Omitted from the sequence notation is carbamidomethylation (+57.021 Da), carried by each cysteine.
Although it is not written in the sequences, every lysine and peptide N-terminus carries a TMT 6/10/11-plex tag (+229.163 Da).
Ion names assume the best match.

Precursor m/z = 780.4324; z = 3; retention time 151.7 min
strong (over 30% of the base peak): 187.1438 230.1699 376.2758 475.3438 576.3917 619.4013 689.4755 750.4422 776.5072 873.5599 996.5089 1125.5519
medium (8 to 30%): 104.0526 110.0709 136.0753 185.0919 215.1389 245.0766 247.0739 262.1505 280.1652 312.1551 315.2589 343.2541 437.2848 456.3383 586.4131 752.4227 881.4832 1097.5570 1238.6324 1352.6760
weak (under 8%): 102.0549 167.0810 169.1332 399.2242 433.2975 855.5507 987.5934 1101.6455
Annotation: y1 at 376.2758 | y2 at 475.3438 | y3 at 576.3917 | y4 at 689.4755 | y5 at 776.5072 | y6 at 873.5599 | y6++ at 437.2848 | y8 at 1101.6455 | b1 at 343.2541 | b2 at 456.3383 | b3 at 619.4013 | b4 at 750.4422 | b5 at 881.4832 | b6 at 996.5089 | b7 at 1125.5519 | b8 at 1238.6324 | b9 at 1352.6760 | y6-H2O at 855.5507 | a1 at 315.2589 | a7 at 1097.5570 | int PS-H2O at 167.0810 | int PS at 185.0919 | int LT-CO at 187.1438 | int LT at 215.1389 | int DE at 245.0766 | int MD at 247.0739 | int PSLT at 399.2242 | imm(E) at 102.0549 | imm(M) at 104.0526 | imm(Y) at 136.0753 | tag ion at 230.1699
Suggested sequence: ILYMMDEINNPSLTVK
P(correct): 0.99
Could also be: none close
PTMs: only the fixed ones
Monoisotopic mass: 2338.2682 Da
Error: +3.1 ppm
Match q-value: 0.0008
Precursor neutral mass: 2338.275 Da

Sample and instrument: In terms of species, the sample is from Felis catus. Sample conditions: material: kidney medulla. The protease here was trypsin. The data come from Orbitrap Fusion Lumos.